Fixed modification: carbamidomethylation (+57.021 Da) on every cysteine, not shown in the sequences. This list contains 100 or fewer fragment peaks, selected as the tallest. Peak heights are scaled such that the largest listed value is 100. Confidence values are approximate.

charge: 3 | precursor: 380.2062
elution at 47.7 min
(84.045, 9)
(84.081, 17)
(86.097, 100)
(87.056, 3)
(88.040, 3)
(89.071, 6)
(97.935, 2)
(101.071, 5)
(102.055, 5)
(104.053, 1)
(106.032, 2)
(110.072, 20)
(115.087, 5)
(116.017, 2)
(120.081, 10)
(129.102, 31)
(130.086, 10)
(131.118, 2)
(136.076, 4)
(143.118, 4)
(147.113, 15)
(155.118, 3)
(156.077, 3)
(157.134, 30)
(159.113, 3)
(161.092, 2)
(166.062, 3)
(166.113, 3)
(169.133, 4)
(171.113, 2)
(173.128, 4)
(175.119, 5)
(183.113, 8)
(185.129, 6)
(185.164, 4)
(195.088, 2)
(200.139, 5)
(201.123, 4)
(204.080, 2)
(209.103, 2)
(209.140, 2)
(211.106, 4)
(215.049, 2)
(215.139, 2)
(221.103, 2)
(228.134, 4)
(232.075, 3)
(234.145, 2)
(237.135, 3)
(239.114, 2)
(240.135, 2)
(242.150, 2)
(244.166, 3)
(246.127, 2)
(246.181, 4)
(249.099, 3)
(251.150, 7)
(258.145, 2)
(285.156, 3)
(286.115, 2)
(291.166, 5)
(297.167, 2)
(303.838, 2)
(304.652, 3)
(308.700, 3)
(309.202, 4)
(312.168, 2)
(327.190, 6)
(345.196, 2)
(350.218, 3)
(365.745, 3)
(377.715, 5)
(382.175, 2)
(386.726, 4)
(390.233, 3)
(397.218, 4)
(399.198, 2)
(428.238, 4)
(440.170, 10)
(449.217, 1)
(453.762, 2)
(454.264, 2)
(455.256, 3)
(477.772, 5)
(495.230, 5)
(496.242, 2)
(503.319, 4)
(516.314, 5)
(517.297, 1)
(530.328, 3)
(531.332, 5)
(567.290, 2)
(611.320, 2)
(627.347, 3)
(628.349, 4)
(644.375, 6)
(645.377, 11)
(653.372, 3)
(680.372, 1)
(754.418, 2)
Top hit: HAACPVLVGSK
Posterior probability: 0.99
PTMs: only the fixed ones
Theoretical neutral mass: 1137.5965 Da
Matched intensity: 41%
Bonds covered: 7 of 10
Measured neutral mass: 1137.597 Da
Stretches of unproven order: H1-A2, A3-C4, P5-V6
Ions assigned:
* 86.097 = L/I immonium
* 129.102 = y1-H2O
* 110.072 = H immonium
* 84.081 = K-NH3 immonium
* 147.113 = y1
* 130.086 = y1-NH3
* 440.170 = b4
* 291.166 = y3
* 503.319 = y5
* 390.233 = y4
* 234.145 = y2
* 209.103 = b2

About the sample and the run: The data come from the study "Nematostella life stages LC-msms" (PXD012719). Taxonomy: Nematostella vectensis. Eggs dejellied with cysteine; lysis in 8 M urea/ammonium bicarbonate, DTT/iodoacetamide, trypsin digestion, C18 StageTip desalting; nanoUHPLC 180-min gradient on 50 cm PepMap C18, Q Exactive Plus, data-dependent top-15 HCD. The proteins had been digested by trypsin. The method of fragmentation was HCD.